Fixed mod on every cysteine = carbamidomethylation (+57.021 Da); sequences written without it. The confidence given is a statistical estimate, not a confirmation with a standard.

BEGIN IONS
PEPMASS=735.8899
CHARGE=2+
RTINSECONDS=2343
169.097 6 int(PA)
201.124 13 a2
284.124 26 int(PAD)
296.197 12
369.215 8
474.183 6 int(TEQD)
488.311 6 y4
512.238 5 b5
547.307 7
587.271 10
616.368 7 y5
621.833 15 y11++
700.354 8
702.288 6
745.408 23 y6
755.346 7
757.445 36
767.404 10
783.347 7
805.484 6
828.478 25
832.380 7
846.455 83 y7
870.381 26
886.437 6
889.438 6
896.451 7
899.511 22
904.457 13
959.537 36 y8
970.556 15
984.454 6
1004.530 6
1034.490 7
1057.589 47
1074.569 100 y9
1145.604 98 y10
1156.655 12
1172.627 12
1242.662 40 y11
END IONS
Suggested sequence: DLPADITEQDLLK
ID confidence: 99%
Explained intensity: 58%
Bonds covered: 8 of 12
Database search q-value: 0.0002
Source protein: Tetrahydrofolate dehydrogenase/cyclohydrolase (A6XGU7)

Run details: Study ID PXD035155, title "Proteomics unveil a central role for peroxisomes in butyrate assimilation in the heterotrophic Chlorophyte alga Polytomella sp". The sample derives from Polytomella sp. SAG 198.80. The sample: strain: SAG 198.80; material: cells; medium: HBP medium with butyrate (1 gC/L); time: exponential growth phase. The peptides come from proteins digested with trypsin. Spectra from Q Exactive HF.